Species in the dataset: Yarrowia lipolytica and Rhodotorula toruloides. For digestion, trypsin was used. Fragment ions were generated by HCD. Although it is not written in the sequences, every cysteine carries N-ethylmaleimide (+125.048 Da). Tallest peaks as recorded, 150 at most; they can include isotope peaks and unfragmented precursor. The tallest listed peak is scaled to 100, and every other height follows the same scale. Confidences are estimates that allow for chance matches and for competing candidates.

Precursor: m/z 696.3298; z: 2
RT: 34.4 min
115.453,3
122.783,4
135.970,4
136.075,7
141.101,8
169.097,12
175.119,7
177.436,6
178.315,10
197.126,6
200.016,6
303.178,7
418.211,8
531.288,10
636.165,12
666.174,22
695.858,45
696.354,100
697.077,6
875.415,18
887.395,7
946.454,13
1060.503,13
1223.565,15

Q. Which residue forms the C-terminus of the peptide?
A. R, that is, arginine.

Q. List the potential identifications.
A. PAYNASAADLDGAR [secure, 99%]

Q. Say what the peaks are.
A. y1 +R = 175.119; y3 +GA = 303.178; y5 +LD = 531.288; y9 = 875.415; y10 +A = 946.454; y11 +N = 1060.503; y12 +Y = 1223.565; b2 +PA = 169.097; a2 = 141.101; imm(Y) = 136.075

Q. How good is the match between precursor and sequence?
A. Against the calculated m/z of 696.3311, the error is -1.9 ppm.